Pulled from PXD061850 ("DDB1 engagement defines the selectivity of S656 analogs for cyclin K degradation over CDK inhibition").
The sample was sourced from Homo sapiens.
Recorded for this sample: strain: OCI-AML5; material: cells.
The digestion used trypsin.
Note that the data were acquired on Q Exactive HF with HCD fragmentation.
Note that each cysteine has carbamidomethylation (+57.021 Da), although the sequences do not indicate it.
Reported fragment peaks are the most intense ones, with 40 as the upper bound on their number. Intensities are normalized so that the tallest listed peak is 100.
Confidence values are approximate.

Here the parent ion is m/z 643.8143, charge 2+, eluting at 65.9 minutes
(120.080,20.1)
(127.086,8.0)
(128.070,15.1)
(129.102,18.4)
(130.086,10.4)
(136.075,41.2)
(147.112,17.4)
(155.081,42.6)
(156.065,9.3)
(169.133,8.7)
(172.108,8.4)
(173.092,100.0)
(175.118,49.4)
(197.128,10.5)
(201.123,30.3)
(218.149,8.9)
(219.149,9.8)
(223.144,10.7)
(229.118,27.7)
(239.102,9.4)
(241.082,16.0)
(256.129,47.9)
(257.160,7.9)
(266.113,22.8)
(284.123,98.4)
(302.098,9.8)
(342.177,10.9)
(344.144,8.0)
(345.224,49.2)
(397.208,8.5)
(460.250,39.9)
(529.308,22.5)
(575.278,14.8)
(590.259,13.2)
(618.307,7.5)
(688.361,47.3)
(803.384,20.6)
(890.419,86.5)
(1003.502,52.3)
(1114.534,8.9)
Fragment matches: 284.123 (b2); 890.419 (y8); 1003.502 (y9); 175.118 (y1); 345.224 (y3); 256.129 (a2); 688.361 (y6); 460.250 (y4); 201.123 (IS internal); 229.118 (DI internal); 266.113 (b2-18); 803.384 (y7); 128.070 (a1); 575.278 (y5); 302.098 (DDA internal); 156.065 (b1); 1114.534 (y10-17); 397.208 (b3); 344.144 (DID internal); 257.160 (y2-17)
Candidates:
1. [Delta:H(2)C(2)]-EQISDIDDAVR (90%)
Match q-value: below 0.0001 | Protein: Activated RNA polymerase II transcriptional coactivator p15 (SUB1, P53999) | Location: 115-125 | Observed mass: 1285.614 Da | Order not shown by the fragments: A9-V10